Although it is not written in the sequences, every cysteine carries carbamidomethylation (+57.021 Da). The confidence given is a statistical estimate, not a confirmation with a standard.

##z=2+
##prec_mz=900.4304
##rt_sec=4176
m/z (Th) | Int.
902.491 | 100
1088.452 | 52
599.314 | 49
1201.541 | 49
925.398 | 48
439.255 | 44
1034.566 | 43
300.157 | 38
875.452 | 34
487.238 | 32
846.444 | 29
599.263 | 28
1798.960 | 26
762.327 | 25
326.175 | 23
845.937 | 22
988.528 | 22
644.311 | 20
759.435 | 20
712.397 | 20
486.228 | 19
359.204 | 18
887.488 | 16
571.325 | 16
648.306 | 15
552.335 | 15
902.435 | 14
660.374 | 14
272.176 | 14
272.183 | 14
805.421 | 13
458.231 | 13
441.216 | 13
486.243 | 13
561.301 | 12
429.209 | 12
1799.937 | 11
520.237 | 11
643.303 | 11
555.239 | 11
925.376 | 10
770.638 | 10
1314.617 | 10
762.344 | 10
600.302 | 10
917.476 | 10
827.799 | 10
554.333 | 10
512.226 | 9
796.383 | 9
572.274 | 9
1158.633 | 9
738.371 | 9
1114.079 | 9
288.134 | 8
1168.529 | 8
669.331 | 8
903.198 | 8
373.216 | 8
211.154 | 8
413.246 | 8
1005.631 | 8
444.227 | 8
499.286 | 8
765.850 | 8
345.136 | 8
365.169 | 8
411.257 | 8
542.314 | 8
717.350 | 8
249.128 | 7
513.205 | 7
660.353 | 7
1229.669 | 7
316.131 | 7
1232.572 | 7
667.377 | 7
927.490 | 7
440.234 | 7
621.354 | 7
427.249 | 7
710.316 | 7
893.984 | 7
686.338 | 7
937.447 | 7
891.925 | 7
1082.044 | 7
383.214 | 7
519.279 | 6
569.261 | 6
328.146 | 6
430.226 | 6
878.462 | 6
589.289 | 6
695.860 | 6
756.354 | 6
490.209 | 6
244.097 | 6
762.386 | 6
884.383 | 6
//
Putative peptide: GLEWIIYYYSDSYK
Match confidence: almost certain
Elemental formula: C88H118N16O25 | Calculated monoisotopic mass: 1798.8454 Da | Precursor error: +0.5 ppm | Explained intensity: 28% | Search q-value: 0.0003
Ions assigned:
512.226,y4
599.263,y5
762.327,y6
925.398,y7
1088.452,y8
1201.541,y9
1314.617,y10
300.157,b3
486.228,b4
599.314,b5
712.397,b6
875.452,b7
571.325,a5
891.925,prec-NH3(2+)
429.209,int(LEW)

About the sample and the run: Protease for the digest: trypsin. Spectrometer: timsTOF Pro.